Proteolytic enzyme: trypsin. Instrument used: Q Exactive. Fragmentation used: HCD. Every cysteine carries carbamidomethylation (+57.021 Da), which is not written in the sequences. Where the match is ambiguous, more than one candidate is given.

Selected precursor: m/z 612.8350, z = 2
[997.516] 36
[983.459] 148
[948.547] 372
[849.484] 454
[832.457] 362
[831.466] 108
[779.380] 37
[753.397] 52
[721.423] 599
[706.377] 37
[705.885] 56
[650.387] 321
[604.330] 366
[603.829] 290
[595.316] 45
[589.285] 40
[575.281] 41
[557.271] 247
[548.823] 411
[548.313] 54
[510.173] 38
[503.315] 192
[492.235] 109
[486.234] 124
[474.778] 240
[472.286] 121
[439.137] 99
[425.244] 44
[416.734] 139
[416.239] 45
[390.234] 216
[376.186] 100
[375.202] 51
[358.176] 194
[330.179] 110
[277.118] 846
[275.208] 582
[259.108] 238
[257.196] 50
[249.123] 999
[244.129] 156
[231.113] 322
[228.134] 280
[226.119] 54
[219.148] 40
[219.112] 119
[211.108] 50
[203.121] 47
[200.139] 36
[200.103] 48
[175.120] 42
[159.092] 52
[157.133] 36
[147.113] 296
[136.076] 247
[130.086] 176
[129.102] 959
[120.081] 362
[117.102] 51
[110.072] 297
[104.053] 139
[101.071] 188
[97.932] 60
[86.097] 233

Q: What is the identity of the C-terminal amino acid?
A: The residue is lysine (K).

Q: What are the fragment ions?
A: y1 +K 147.113, y2 +K 275.208, y3 +D 390.234, y4 +L 503.315, y5 +F 650.387, y6 +A 721.423, y7 +Q 849.484, y7²⁺ 425.244, y8 +V 948.547, y8²⁺ 474.778, y9²⁺ +F 548.313, b2 +EF 277.118, b3 +V 376.186, b5 +QA 575.281, y1-H2O 129.102, y1-NH3 130.086, y2-H2O 257.196, y7-H2O 831.466, y7-NH3 832.457, y7-H2O²⁺ 416.239, y7-NH3²⁺ 416.734, b2-H2O 259.108, b3-H2O 358.176, b4-H2O 486.234, b5-H2O 557.271, a2 249.123, precursor-H2O²⁺ 603.829, internal-QA 200.103, internal-VQ-CO 200.139, internal-AF 219.112, internal-VQ 228.134, internal-DK 244.129, internal-FVQ 375.202, immonium L/I 86.097, immonium Q 101.071, immonium F 120.081, precursor-H2O²⁺ M+1 604.330

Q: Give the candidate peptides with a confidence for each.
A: EFVQAFLDKK, secure